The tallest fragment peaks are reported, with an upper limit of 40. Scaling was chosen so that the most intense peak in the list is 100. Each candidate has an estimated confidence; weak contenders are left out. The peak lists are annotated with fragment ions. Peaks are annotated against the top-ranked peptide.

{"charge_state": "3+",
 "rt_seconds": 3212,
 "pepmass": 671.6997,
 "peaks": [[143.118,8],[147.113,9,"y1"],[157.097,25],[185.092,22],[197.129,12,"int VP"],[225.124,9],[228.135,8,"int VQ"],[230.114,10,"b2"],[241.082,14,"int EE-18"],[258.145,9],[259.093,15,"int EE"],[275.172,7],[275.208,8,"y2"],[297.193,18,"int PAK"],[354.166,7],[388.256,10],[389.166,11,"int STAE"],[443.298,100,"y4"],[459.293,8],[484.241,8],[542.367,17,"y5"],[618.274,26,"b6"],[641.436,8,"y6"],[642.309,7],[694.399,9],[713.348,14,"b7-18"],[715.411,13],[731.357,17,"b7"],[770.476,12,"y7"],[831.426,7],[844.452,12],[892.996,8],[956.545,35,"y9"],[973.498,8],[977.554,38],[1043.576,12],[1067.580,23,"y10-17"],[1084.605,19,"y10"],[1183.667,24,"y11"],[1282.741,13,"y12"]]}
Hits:
  [+57.0215]-ATSTAELVVQGEEVVPAKK	0.70
Observed mass: 2012.077 Da

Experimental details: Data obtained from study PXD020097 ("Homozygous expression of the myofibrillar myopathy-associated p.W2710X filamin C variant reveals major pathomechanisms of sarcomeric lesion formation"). The sample was sourced from Mus musculus. Sample conditions: material: soleus muscle fiber sarcoplasm, laser-microdissected; extract: tryptic digest. Peptides were produced with trypsin as the protease. Spectra from Q Exactive.